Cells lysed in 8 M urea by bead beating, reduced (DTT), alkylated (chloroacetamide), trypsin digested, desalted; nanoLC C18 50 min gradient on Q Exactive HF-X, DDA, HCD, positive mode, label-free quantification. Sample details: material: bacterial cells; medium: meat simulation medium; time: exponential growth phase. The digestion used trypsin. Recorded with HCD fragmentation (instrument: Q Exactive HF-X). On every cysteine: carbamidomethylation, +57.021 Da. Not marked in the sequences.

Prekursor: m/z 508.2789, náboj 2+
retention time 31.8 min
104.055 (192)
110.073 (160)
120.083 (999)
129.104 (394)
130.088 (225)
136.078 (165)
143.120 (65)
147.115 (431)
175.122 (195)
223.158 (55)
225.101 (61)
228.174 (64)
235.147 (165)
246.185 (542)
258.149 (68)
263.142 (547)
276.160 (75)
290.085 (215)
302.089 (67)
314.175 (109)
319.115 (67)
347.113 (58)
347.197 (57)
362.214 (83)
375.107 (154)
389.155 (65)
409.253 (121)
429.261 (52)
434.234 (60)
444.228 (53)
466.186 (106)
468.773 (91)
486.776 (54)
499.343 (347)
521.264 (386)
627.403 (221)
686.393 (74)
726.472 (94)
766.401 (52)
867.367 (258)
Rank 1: (carb)-DMVQPVKR (moderate)
Matched peaks:
* 104.055 = immonium M
* 175.122 = y1
* 290.085 = b2
* 389.155 = b3
* 429.261 = y7++
* 499.343 = y4
* 627.403 = y5
* 726.472 = y6